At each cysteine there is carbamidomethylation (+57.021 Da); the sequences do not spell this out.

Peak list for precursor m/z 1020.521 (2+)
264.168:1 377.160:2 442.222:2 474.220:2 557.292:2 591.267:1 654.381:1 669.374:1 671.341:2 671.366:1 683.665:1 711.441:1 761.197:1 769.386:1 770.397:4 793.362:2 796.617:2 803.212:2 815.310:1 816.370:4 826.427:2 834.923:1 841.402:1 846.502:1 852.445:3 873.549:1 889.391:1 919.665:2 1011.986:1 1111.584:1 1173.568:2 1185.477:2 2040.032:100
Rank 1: AKEEVNVVEILPSASPDDK (90%)
Modified residues: none
Formula: C88H146N22O33
Calculated monoisotopic mass: 2039.0423 Da
Share of listed intensity explained: 77%
Backbone bonds with an ion: 7 of 18
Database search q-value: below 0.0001
Protein: Nucleoplasmin-2 (NPM2, D2DSG3)
Residues: 55-73
Neutral mass: 2039.027 Da
Labelled peaks: 377.160 y3; 474.220 y4; 816.370 y8; 557.292 b5; 671.341 b6; 770.397 b7; 1111.584 b10; 852.445 b8-NH3; 2040.032 precursor

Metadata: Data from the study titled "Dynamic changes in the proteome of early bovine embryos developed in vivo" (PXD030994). The biological material was derived from Bos taurus. The study follows proteome changes across preimplantation development of bovine embryos produced in vivo in superovulated, inseminated donor cows. Pools of embryos at successive stages (8-12 cell, morula, compact morula, blastocyst in these runs) were compared by label-free spectral counting, with pairwise comparisons between consecutive stages. Digestion protease: trypsin. The spectra were recorded on timsTOF Pro.